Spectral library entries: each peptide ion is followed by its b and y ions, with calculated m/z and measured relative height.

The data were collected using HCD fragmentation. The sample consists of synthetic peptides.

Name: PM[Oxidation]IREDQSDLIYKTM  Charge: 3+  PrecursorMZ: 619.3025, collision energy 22
150.058 21 y1
245.095 7 b2
251.106 43 y2
379.201 10 y3
379.679 18 b6^2+
384.720 8 y6^2+
443.708 19 b7^2+
487.224 21 b8^2+
542.264 39 y4
544.737 100 b9^2+
601.280 82 b10^2+
655.348 30 y5
657.822 58 b11^2+
739.353 20 b12^2+
768.432 15 y6
803.401 37 b13^2+
853.925 10 b14^2+
973.441 14 b8
1314.636 10 b11

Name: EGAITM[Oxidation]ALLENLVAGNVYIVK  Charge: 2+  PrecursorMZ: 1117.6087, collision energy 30
147.113 23 y1
246.181 25 y2
258.108 45 b3
359.265 23 y3
522.329 45 y4
690.313 39 b7
792.461 58 y7
803.397 42 b8
863.499 100 y8
962.567 53 y9
1075.651 25 y10
1189.694 65 y11
1318.737 68 y12
1431.821 81 y13

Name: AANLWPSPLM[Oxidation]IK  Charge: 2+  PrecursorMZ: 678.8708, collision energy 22
143.081 1 b2
147.113 1 y1
257.124 10 b3
260.197 1 y2
370.208 24 b4
401.231 1 y7^2+
407.232 1 y3
494.270 2 y8^2+
550.812 1 y9^2+
556.288 37 b5
607.834 1 y10^2+
617.369 2 y5
643.352 1 y11^2+
653.341 1 b6
704.401 2 y6
740.373 1 b7
801.454 100 y7
950.509 1 b9
987.533 19 y8
1097.545 1 b10
1100.617 1 y9
1210.629 1 b11
1214.660 1 y10

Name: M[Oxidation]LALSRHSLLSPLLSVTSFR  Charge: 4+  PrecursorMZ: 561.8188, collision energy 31
175.119 6 y1
255.637 2 y4^2+
261.127 5 b2
322.187 5 y2
332.164 3 b3
405.229 2 y7^2+
409.219 24 y3
413.224 1 b7^2+
441.580 6 b12^3+
456.740 6 b8^2+
510.267 100 y4
513.282 8 b9^2+
545.980 2 b15^3+
553.814 2 y10^2+
569.824 13 b10^2+
609.336 27 y5
613.340 61 b11^2+
661.866 15 b12^2+
696.367 68 y6
718.408 79 b13^2+
774.950 9 b14^2+
809.452 37 y7
818.466 8 b15^2+
1025.556 2 b9
1138.640 4 b10
1225.672 4 b11

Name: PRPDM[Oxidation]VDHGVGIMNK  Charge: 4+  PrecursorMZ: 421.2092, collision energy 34
131.081 3 y2^2+
147.113 100 y1
233.624 34 b4^2+
254.161 68 b2
261.156 63 y2
307.142 19 b5^2+
322.148 26 b8^3+
341.156 4 b9^3+
392.196 50 y3
414.189 19 b7^2+
466.241 49 b4
482.719 24 b8^2+
505.280 5 y4
511.230 76 b9^2+
535.277 4 y10^2+
560.764 15 b10^2+
562.302 45 y5
589.275 58 b11^2+
613.276 15 b5
645.817 5 b12^2+
712.345 6 b6
718.392 24 y7
827.372 22 b7

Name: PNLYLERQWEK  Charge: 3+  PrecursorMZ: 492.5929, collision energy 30
147.113 17 y1
212.103 21 b2
276.155 3 y2
325.187 6 b3
373.701 2 y5^2+
438.222 2 y6^2+
443.743 100 b7^2+
462.235 2 y3
488.250 3 b4
494.764 13 y7^2+
507.772 1 b8^2+
576.296 20 y8^2+
600.812 1 b9^2+
601.334 2 b5
632.838 37 y9^2+
665.333 2 b10^2+
689.859 47 y10^2+
746.394 2 y5
875.437 1 y6
886.478 39 b7
988.521 3 y7
1151.584 2 y8

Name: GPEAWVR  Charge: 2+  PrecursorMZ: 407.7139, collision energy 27
155.081 54 b2
175.119 17 y1
274.187 14 y2
284.124 18 b3
355.161 5 b4
379.203 50 y6^2+
460.267 47 y3
531.304 87 y4
541.241 1 b5
660.346 100 y5
757.399 1 y6

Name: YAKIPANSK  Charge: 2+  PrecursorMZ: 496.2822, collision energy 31
147.113 45 y1
234.145 17 y2
235.108 10 b2
348.188 3 y3
363.203 13 b3
379.232 13 y7^2+
414.751 13 y8^2+
476.287 30 b4
516.278 100 y5
629.362 31 y6
757.457 19 y7
828.494 11 y8

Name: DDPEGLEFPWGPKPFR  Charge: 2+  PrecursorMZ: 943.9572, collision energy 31
175.119 5 y1
231.061 2 b2
322.187 1 y2
328.114 3 b3
419.240 16 y3
457.157 2 b4
492.774 8 y8^2+
514.178 14 b5
547.335 1 y4
566.309 14 y9^2+
627.262 13 b6
630.830 4 y10^2+
644.388 9 y5
687.372 3 y11^2+
701.409 18 y6
715.883 15 y12^2+
756.305 12 b7
780.404 4 y13^2+
828.930 100 y14^2+
886.444 7 y15^2+
887.489 9 y7
903.373 6 b8
984.541 98 y8
1000.426 1 b9
1131.610 43 y9
1260.652 39 y10
1373.736 8 y11
1430.758 23 y12
1559.801 7 y13
1656.853 2 y14

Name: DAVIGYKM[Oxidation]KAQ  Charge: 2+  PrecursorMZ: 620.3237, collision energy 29
147.076 20 y1
187.071 40 b2
218.114 11 y2
286.140 100 b3
346.208 7 y3
392.705 1 y6^2+
399.224 10 b4
421.215 15 y7^2+
456.245 7 b5
477.758 50 y8^2+
493.244 10 y4
511.771 1 b9^2+
527.292 22 y9^2+
547.289 23 b10^2+
562.810 11 y10^2+
619.309 3 b6
621.339 13 y5
784.402 12 y6
841.424 66 y7
894.439 3 b8
954.508 33 y8
1022.534 5 b9
1053.576 1 y9
1093.571 8 b10

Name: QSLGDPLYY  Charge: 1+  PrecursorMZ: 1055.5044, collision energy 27
182.081 1 y1
216.098 5 b2
329.182 4 b3
345.145 31 y2
386.203 2 b4
458.229 2 y3
501.230 23 b5
555.281 100 y4
598.283 3 b6
670.308 5 y5
711.367 33 b7
727.330 3 y6
840.414 6 y7
874.430 41 b8
927.446 2 y8

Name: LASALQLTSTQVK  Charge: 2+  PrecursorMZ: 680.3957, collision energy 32
147.113 27 y1
185.128 66 b2
246.181 14 y2
272.160 59 b3
343.198 49 b4
374.240 13 y3
456.282 16 b5
475.287 22 y4
509.301 3 y9^2+
562.320 40 y5
584.340 10 b6
663.367 96 y6
697.424 4 b7
776.451 100 y7
904.510 84 y8
1017.594 50 y9
1088.631 15 y10
1175.663 35 y11
1246.700 9 y12

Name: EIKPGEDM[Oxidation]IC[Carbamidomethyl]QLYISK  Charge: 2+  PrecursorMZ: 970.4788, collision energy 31
147.113 6 y1
234.145 38 y2
243.134 6 b2
347.229 22 y3
371.229 4 b3
510.292 19 y4
785.368 100 y13^2+
849.415 58 y14^2+
905.958 5 y15^2+
911.466 17 y7
1171.585 5 y9
1286.612 4 y10
1569.729 61 y13